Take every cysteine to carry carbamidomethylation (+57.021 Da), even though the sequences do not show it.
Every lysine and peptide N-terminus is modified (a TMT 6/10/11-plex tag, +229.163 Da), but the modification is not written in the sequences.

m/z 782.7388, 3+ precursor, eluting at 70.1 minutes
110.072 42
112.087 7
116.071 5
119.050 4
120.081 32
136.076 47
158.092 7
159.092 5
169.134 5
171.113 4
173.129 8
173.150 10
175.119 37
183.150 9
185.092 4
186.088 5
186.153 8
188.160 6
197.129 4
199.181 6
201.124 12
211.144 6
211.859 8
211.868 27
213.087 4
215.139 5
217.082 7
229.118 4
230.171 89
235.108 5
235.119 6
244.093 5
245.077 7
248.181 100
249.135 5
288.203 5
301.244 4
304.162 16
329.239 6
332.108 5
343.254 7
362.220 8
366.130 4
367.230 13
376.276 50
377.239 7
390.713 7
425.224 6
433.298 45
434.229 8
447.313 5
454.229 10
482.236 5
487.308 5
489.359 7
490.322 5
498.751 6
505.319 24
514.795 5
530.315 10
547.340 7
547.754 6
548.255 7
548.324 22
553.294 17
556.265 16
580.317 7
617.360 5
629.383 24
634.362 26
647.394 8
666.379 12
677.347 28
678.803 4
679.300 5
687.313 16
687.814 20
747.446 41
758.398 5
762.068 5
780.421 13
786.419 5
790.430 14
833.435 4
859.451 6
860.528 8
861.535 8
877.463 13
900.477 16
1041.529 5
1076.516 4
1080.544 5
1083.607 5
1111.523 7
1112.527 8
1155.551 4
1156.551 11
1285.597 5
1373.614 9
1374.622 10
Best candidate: HGELNSEDFDLILEEK
Probability: 0.90
Modifications: only the fixed ones
Error: -9.0 ppm
Cleavages seen: 13 of 15
From protein: Uncharacterized AAA domain-containing protein ycf46 (Synpcc7942_1620, Q31MR9)
Location: 194-209
Protein's organism: Synechococcus elongatus
Annotation: 110.072 = imm(H), 120.081 = imm(F), 230.171 = intact tag, 332.108 = internal-SED, 367.230 = b1+, 376.276 = y1+, 390.713 = b5++, 425.224 = b6-H2O++, 434.229 = b6++, 487.308 = y6++, 498.751 = b7++, 505.319 = y2+, 547.754 = b8-NH3++, 548.255 = b8-NH3++ isotope, 553.294 = b3+, 556.265 = b8++, 634.362 = y3+, 666.379 = b4+, 678.803 = b10-NH3++, 679.300 = b10-NH3++ isotope, 687.313 = b10++, 687.814 = b10++ isotope, 747.446 = y4+, 780.421 = b5+, 860.528 = y5+, 861.535 = y5+ isotope, 1111.523 = b8+, 1112.527 = b8+ isotope, 1373.614 = b10+, 1374.622 = b10+ isotope

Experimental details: The biological source of the sample is Synechococcus elongatus PCC 7942 = FACHB-805. Acetone precipitation, TFE-assisted reduction/alkylation, trypsin/LysC digestion, C18 StageTip cleanup, TMT labelling and pooling; nanoLC C18 125-min gradient on Q Exactive HF-X, top-15 HCD DDA. Digestion protease: trypsin.